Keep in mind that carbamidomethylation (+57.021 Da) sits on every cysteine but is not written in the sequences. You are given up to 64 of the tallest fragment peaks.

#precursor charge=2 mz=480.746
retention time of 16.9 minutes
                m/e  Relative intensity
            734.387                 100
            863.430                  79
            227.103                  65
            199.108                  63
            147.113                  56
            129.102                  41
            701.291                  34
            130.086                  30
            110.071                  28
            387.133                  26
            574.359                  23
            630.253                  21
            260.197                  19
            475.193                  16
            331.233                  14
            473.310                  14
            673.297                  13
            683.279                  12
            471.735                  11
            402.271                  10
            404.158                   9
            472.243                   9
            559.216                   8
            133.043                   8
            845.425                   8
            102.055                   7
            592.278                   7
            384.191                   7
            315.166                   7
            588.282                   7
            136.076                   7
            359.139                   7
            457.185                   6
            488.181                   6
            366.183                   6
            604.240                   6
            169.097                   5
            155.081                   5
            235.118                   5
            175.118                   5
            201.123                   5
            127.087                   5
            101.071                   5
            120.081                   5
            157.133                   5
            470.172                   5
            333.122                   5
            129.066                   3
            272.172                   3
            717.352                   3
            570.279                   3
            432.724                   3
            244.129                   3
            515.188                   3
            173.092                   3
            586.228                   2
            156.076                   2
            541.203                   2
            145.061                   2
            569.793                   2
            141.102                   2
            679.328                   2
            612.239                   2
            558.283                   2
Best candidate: PECTAAAIK 0.99
Molecular formula: C40H69N11O14S
Matched intensity: 82%
Neutral mass: 959.477 Da
Residues whose order the peaks leave open: none
Assigned peaks: y1 = 147.11, y2 = 260.20, y3 = 331.23, y4 = 402.27, y5 = 473.31, y6 = 574.36, y7 = 734.39, y8 = 863.43, b2 = 227.10, b3 = 387.13, b4 = 488.18, b5 = 559.22, b6 = 630.25, b7 = 701.29, y1-H2O = 129.10, y1-NH3 = 130.09, y8-H2O = 845.43, b4-H2O = 470.17, b5-H2O = 541.20, b6-H2O = 612.24, b7-H2O = 683.28, a2 = 199.11, a3 = 359.14, a7 = 673.30, precursor-H2O^2 = 471.74, internal TA-H2O = 155.08, internal TA = 173.09, internal TAA = 244.13, internal TAAA = 315.17, internal CTA = 333.12, internal CTAA = 404.16, immonium E = 102.06, immonium C(cam) = 133.04, precursor-H2O^2 iso1 = 472.24

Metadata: Precursors were fragmented using HCD; instrument: Orbitrap Fusion ETD. Origin: chemical peptide synthesis.